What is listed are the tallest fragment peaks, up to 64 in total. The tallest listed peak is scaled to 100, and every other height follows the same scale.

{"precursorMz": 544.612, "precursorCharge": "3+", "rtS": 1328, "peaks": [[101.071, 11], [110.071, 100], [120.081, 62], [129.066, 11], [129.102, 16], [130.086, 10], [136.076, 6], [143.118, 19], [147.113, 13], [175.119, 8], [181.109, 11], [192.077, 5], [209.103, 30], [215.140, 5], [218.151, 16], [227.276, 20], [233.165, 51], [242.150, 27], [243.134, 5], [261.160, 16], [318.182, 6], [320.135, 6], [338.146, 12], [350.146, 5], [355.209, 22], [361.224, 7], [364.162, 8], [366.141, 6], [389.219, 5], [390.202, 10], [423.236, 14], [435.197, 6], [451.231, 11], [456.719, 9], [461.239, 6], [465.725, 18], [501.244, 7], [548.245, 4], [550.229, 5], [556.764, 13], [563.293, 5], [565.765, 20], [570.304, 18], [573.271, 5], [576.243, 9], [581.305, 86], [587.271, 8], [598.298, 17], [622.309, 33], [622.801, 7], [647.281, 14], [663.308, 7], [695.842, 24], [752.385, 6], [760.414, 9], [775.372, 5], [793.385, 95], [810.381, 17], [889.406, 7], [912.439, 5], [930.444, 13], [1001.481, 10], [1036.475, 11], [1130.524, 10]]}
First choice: AGLFIEAHPDPEHAK, confident, 99%
Intensity explained: 82% | Backbone bonds with an ion: 11 of 14 | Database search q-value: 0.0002 | Precursor neutral mass: 1630.814 Da
Interpreted peaks:
imm(H): 110.071
y7: 793.385
y5: 581.305
imm(F): 120.081
int. LF-CO: 233.165
y11^2: 622.309
int. AH: 209.103
b3: 242.150
y12^2: 695.842
y3: 355.209
y10^2: 565.765
y8^2: 465.725
int. LF: 261.160
y2: 218.151
y1-H2O: 129.102
int. PDPEHA: 647.281
y1: 147.113
y10-H2O^2: 556.764
y8: 930.444
int. EAH: 338.146
b2: 129.066
int. IEAH: 451.231
a2: 101.071
int. AH-CO: 181.109
y9: 1001.481
int. FIE: 390.202
y1-NH3: 130.086
y10: 1130.524
y8-H2O^2: 456.719
int. PDPEH: 576.243
int. PEH: 364.162
a4: 361.224
y9^2: 501.244
y13^2: 752.385
int. EAHP: 435.197
int. GLF: 318.182
int. EAH-H2O: 320.135
int. FIEA: 461.239
int. IE: 243.134
y7-H2O: 775.372
y5-H2O: 563.293
b4: 389.219
y8-H2O: 912.439
int. HPD: 350.146
int. IE-CO: 215.140

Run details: The protease here was trypsin. Acquired with HCD fragmentation.